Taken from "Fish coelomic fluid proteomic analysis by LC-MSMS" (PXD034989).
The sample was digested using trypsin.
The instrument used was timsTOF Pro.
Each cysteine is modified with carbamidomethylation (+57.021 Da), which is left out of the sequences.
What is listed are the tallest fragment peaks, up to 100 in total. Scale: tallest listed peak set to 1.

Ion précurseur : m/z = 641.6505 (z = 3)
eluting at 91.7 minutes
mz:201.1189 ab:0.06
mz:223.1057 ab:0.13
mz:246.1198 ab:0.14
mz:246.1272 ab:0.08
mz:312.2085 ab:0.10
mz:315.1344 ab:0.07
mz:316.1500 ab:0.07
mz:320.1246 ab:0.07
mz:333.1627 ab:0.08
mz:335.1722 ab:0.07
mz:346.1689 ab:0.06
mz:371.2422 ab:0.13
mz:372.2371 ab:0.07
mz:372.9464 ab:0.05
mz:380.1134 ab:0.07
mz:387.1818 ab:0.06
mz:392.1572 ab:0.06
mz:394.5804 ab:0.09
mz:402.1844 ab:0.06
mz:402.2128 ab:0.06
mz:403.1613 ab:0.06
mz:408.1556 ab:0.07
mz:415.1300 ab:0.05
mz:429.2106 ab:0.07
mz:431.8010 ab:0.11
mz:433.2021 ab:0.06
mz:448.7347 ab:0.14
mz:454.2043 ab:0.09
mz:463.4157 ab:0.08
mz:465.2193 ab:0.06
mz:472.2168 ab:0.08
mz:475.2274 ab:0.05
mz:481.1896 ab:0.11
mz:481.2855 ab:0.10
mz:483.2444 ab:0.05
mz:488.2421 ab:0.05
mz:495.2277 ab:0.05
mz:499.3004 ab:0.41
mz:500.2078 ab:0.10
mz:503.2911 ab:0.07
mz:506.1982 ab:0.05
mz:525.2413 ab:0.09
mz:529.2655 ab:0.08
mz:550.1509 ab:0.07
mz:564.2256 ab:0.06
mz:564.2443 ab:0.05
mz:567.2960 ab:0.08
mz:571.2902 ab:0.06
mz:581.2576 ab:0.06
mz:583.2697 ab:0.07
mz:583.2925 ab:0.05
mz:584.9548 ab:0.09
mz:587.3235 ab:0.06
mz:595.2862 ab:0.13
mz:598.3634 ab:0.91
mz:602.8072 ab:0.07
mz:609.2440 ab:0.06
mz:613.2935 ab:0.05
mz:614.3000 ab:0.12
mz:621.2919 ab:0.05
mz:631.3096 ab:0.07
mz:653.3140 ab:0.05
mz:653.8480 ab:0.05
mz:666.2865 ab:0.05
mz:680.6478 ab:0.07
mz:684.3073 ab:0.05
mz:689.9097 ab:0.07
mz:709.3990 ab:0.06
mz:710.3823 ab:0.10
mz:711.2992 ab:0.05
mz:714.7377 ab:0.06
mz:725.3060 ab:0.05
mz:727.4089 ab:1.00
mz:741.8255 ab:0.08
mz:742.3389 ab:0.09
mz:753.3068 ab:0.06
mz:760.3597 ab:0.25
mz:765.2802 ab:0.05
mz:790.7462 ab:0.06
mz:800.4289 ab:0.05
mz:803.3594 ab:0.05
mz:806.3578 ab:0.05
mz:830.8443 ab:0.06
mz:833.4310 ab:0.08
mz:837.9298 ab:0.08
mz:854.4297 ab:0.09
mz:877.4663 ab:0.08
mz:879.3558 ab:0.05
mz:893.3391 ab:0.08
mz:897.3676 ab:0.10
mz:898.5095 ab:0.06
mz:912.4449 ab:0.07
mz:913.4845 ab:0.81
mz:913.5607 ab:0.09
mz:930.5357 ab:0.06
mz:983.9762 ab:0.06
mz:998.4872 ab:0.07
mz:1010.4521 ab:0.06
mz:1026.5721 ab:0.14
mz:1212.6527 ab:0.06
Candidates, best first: {"SYFPESWLWEVQPVR": "99%"}
Chemical formula: C93H127N21O24 | Monoisotopic mass: 1921.9363 Da | Precursor mass error: -3.4 ppm | Bond coverage: 8 of 14 | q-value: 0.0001
Assigned peaks:
- 223.1057: a2
- 371.2422: y3
- 403.1613: int. ESW
- 429.2106: int. LWE
- 448.7347: y7-NH3++
- 481.2855: y4-H2O
- 495.2277: b4
- 499.3004: y4
- 598.3634: y5
- 613.2935: int. PESWL
- 709.3990: y6-H2O
- 710.3823: y6-NH3
- 711.2992: b6
- 727.4089: y6
- 879.3558: b7-H2O
- 897.3676: b7
- 913.4845: y7
- 1010.4521: b8
- 1026.5721: y8
- 1212.6527: y9